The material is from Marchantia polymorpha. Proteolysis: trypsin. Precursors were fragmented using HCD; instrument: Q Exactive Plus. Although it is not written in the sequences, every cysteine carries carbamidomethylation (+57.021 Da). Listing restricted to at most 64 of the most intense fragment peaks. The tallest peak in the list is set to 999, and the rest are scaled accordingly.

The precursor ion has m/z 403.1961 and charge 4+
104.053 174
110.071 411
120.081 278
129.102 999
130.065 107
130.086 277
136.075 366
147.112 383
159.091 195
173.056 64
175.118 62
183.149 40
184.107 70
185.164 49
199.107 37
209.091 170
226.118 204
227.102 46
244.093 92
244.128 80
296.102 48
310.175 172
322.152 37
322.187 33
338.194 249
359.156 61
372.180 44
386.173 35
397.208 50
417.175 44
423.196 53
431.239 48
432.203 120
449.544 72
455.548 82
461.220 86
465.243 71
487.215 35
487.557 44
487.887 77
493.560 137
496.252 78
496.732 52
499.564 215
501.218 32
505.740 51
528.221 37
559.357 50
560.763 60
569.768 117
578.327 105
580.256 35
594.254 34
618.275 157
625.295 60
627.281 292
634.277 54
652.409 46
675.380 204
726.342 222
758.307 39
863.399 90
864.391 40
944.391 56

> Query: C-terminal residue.
K, that is, lysine.

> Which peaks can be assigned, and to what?
147.112 y(1)
310.175 y(2)
496.252 y(3)
625.295 y(4)
726.342 y(5)
863.399 y(6)
432.203 y(6) 2+
505.740 y(7) 2+
569.768 y(9) 2+
627.281 y(10) 2+
461.220 y(11) 3+
499.564 y(12) 3+
372.180 b(10) 3+
129.102 y(1)-H2O
130.086 y(1)-NH3
423.196 y(6)-H2O 2+
496.732 y(7)-H2O 2+
560.763 y(9)-H2O 2+
618.275 y(10)-H2O 2+
173.056 int DG
244.093 int DGA
244.128 int DK
359.156 int DKD
417.175 int TEW
110.071 imm H
120.081 imm F
136.075 imm Y
159.091 imm W

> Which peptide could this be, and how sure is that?
IDKDGAFHTEWYK
ID confidence: 99%